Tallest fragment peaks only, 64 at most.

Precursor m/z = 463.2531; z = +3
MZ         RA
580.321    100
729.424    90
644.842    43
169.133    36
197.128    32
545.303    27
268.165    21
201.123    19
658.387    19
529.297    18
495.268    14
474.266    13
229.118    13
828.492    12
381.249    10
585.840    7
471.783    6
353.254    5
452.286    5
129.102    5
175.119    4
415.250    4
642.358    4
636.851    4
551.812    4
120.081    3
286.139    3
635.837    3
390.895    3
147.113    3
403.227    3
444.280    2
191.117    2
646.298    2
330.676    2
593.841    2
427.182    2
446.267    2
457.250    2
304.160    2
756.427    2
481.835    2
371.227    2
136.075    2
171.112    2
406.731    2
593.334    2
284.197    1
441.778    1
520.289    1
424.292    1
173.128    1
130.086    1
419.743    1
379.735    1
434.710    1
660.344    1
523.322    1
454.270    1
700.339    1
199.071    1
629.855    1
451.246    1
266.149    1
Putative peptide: VEGLC(cam)ASRLAVGR (very high, 99%)
PTMs: carbamidomethylation on C5
Elemental formula: C57H102N20O18S
Explained intensity: 36%
Bonds covered: 7 of 12
Observed mass: 1386.737 Da
Marked peaks:
175.119,y1
201.123,a2
229.118,b2
284.197,internal LAV
286.139,b3
379.735,y7^2+
415.250,y8^2+
457.250,prec-H2O^3+
495.268,y9^2+
551.812,y10^2+
580.321,y11^2+
635.837,y12-H2O^2+
644.842,y12^2+

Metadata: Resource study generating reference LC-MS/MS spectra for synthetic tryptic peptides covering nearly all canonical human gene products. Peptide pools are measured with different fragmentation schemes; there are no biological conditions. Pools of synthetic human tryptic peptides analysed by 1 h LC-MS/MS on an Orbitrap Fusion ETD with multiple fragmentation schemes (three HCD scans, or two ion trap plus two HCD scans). Experimental condition: run type: standard. These are HCD spectra. These are synthetic peptides, not a digest.